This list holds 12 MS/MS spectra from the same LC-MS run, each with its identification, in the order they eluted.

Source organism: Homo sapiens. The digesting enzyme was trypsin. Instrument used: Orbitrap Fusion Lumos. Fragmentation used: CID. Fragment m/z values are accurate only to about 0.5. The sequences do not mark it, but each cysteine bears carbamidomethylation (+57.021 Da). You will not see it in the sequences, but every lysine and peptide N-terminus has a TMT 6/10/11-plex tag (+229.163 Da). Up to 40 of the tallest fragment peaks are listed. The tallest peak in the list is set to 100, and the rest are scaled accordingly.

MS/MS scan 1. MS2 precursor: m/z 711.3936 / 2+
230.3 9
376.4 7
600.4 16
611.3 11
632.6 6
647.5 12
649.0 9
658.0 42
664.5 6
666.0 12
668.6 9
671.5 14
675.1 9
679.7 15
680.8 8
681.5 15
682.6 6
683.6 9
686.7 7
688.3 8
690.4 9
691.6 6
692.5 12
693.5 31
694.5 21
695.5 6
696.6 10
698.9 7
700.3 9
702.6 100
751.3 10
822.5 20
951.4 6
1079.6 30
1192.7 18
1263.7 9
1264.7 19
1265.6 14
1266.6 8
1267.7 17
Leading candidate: LGAEASCQK (prob. 99%)
Labelled peaks:
* 702.6 = parent-H2O(2+)
* 1079.6 = y8
* 822.5 = y5
* 600.4 = b4
* 671.5 = b5
* 647.5 = y3-NH3
* 751.3 = y4
* 376.4 = y1
* 664.5 = y3
* 951.4 = y6

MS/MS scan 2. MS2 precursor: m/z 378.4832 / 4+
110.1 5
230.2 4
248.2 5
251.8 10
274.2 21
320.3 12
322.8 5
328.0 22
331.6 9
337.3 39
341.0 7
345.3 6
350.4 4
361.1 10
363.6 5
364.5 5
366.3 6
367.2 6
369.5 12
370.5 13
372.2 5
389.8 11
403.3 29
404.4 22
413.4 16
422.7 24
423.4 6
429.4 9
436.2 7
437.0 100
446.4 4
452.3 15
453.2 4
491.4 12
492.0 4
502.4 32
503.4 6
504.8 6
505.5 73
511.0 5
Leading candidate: DKGLHVEVR (prob. 99%)
Labelled peaks:
* 437.0 = b4(2+)
* 505.5 = b5(2+)
* 337.3 = b5(3+)
* 502.4 = y4
* 403.3 = y3
* 274.2 = y2
* 413.4 = b7(3+)
* 370.5 = b6(3+)
* 320.3 = y5(2+)
* 389.8 = y8(3+)
* 251.8 = y4(2+) or y6(3+)
* 503.4 = y4 iso1
* 345.3 = b1
* 110.1 = Imm-H

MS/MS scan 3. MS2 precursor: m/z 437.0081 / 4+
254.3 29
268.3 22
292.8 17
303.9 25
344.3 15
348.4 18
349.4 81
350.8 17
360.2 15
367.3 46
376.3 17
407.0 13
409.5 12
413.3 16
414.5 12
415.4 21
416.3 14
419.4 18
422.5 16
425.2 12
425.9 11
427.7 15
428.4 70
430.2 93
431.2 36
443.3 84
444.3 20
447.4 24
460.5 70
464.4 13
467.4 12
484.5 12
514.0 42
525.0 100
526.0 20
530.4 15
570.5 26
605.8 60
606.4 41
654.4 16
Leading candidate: HPAAIVDDLHAK (prob. 99%)
Labelled peaks:
* 525.0 = b8(2+)
* 349.4 = y4(2+)
* 460.5 = y11(3+)
* 605.8 = y9(2+)
* 367.3 = b1
* 514.0 = y7(2+)
* 606.4 = b4
* 570.5 = y8(2+)
* 447.4 = y2
* 268.3 = b3(2+)
* 376.3 = y1
* 360.2 = b5(2+)
* 407.0 = y5(2+)
* 464.4 = b2 or y6(2+)
* 467.4 = b7(2+)

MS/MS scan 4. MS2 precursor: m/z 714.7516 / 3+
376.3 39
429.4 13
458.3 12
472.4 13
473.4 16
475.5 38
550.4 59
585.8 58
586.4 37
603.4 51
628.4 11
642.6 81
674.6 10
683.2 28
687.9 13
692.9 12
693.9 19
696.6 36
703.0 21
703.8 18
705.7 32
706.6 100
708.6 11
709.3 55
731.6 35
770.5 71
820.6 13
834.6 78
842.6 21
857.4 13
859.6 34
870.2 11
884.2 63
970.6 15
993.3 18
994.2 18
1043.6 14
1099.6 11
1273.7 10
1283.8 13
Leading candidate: RQSQQLEALQQQVK (prob. 99%)
Labelled peaks:
* 706.6 = b10(2+)
* 642.6 = b9(2+)
* 834.6 = b12(2+)
* 770.5 = b11(2+)
* 884.2 = b13(2+)
* 550.4 = b7(2+)
* 585.8 = b8(2+)
* 603.4 = y3
* 376.3 = y1
* 475.5 = y2
* 731.6 = y4
* 859.6 = y5
* 842.6 = y5-NH3
* 970.6 = b6
* 1043.6 = y7
* 1283.8 = b9
* 857.4 = b5
* 429.4 = b5(2+)
* 458.3 = y2-NH3
* 1099.6 = b7
* 870.2 = y13-H2O(2+)

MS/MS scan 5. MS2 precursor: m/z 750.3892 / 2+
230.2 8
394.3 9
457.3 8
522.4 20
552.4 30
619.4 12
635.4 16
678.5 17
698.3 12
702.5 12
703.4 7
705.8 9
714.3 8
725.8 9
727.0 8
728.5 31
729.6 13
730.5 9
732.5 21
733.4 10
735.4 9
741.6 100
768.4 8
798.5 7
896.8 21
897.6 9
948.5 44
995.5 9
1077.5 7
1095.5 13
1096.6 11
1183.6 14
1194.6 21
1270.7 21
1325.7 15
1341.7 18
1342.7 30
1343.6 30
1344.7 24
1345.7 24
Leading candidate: SSTNLSEFVMR (prob. 99%)
Labelled peaks:
* 741.6 = parent-H2O(2+)
* 948.5 = b7
* 552.4 = y4
* 1194.6 = b9
* 732.5 = b5
* 1325.7 = b10
* 1183.6 = y10
* 1095.5 = b8
* 619.4 = b4
* 1096.6 = y9
* 733.4 = b5 iso1
* 995.5 = y8
* 768.4 = y6
* 714.3 = b5-H2O
* 1077.5 = b8-H2O

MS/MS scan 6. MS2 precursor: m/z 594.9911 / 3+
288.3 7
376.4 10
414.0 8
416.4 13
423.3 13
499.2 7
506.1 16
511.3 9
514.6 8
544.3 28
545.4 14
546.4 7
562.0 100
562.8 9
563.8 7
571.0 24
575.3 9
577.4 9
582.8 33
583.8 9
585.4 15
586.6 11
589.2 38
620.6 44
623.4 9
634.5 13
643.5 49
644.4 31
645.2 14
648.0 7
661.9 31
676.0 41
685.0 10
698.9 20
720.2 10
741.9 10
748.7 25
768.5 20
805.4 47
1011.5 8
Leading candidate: TYEPYGSLVQQIR (prob. 99%)
Labelled peaks:
* 562.0 = b8-H2O(2+)
* 643.5 = y5
* 805.4 = b12(2+)
* 620.6 = b9(2+)
* 589.2 = parent-H2O(3+)
* 544.3 = y4
* 748.7 = b11(2+)
* 571.0 = b8(2+)
* 645.2 = y11(2+)
* 416.4 = y3
* 720.2 = b4
* 623.4 = b3
* 514.6 = b7(2+)
* 288.3 = y2

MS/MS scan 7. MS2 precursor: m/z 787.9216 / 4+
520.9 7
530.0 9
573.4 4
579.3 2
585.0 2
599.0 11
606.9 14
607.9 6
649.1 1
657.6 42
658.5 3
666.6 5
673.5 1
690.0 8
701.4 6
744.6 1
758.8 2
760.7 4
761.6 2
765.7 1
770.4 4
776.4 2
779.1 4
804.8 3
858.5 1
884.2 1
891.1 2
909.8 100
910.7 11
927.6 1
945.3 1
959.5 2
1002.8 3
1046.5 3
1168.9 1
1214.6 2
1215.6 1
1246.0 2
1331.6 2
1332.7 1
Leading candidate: APSEEDSLSSVPISPYKDEPWK (prob. 90%)
Labelled peaks:
* 909.8 = y11(2+)
* 657.6 = b11-H2O(2+)
* 606.9 = y11(3+)
* 530.0 = b8(2+)
* 666.6 = b11(2+)
* 770.4 = y4-H2O
* 1002.8 = y13(2+)
* 1331.6 = b11
* 1214.6 = b10-H2O
* 1215.6 = b10-H2O iso1
* 1332.7 = b11 iso1

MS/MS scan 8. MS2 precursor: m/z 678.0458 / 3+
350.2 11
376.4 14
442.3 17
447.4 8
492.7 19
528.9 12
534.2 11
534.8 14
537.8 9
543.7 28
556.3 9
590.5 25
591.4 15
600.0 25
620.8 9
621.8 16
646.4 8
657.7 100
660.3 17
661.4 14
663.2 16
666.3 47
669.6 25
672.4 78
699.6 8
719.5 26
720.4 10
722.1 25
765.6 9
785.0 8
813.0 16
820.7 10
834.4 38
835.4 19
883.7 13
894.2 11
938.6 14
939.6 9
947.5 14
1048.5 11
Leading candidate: RAIELATTLDESLTNR (prob. 99%)
Labelled peaks:
* 657.7 = b10(2+)
* 672.4 = parent-H2O(3+)
* 834.4 = y7
* 543.7 = b8(2+)
* 719.5 = y6
* 590.5 = y5
* 600.0 = b9(2+)
* 722.1 = b11(2+)
* 835.4 = y7 iso1
* 442.3 = b6(2+)
* 947.5 = y8
* 883.7 = b6
* 1048.5 = y9
* 720.4 = y6 iso1
* 765.6 = b12(2+)
* 699.6 = b4

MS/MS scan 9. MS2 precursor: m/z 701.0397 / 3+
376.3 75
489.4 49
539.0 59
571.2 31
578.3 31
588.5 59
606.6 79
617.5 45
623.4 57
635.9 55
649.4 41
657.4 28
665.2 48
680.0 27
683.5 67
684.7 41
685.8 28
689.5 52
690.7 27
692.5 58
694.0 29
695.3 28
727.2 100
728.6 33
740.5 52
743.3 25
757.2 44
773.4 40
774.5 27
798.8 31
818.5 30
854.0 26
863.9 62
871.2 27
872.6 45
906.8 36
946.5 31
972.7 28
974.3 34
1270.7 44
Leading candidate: IQDDEFVVNYCLK (prob. 90%)
Labelled peaks:
* 727.2 = b10(2+)
* 376.3 = y1
* 863.9 = b12(2+)
* 539.0 = b7(2+)
* 588.5 = b8(2+)
* 489.4 = y2 or b6(2+)
* 649.4 = y3
* 695.3 = parent-H2O(3+)
* 871.2 = y12-H2O(2+)

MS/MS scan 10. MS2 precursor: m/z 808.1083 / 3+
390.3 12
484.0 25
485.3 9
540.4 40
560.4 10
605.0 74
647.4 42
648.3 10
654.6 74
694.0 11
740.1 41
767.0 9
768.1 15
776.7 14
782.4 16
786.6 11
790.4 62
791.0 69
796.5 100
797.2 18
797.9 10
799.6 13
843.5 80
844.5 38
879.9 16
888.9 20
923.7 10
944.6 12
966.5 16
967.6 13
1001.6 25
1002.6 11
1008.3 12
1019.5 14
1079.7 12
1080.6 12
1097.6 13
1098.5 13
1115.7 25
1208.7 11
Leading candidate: APSPGDVLLEVNGTPVSGLTNR (prob. 99%)
Labelled peaks:
* 843.5 = y8
* 605.0 = b10(2+)
* 654.6 = b11(2+)
* 790.4 = b14(2+)
* 647.4 = y6
* 740.1 = b13(2+)
* 540.4 = b9(2+)
* 844.5 = y8 iso1
* 1001.6 = y10
* 1115.7 = y11 or b21-H2O(2+)
* 484.0 = b8(2+)
* 888.9 = b16(2+)
* 966.5 = b8
* 776.7 = y15-H2O(2+)
* 967.6 = b8 iso1
* 1097.6 = y11-H2O
* 944.6 = y9
* 1079.7 = b9
* 1008.3 = b19-H2O(2+)
* 390.3 = y3
* 1002.6 = y10 iso1
* 1208.7 = b10
* 648.3 = y6 iso1
* 560.4 = y5
* 485.3 = b3

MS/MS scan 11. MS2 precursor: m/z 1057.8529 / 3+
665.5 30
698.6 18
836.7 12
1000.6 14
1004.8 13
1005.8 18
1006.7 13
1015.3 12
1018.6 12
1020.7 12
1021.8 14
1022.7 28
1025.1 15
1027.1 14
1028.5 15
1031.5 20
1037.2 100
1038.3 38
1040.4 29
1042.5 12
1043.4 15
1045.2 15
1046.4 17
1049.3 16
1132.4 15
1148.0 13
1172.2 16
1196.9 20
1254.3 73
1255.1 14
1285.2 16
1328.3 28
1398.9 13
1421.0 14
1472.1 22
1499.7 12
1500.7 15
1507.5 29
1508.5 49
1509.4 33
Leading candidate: TGESLCYAFIEFEKEEDCEK (prob. 99%)
Labelled peaks:
* 1254.3 = b17(2+)
* 665.5 = y3
* 1040.4 = b7
* 1328.3 = y17(2+)
* 1196.9 = b16(2+)
* 1031.5 = y12(2+)
* 698.6 = y7(2+)
* 1500.7 = b11
* 1132.4 = b15(2+)
* 1398.9 = b19(2+)
* 1148.0 = y14(2+)
* 836.7 = y9(2+)

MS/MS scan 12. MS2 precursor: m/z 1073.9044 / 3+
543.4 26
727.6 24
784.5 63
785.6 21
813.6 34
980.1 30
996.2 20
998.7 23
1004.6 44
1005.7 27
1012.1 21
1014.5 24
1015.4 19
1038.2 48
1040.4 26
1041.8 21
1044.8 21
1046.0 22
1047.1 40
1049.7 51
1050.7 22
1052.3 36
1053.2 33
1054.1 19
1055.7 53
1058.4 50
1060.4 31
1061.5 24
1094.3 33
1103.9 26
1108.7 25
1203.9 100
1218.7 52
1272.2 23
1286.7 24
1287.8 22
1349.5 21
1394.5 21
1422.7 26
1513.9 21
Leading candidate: ISIPM(+15.99)CLSLGLVGLSFCGADVGGFFK (prob. 90%)
Labelled peaks:
* 784.5 = y5
* 1218.7 = b21(2+)
* 1422.7 = b25(2+)
* 543.4 = b3
* 1108.7 = y9-H2O
* 1286.7 = y10
* 727.6 = y4
* 998.7 = y7
* 1287.8 = y10 iso1
* 1349.5 = b24(2+)
* 785.6 = y5 iso1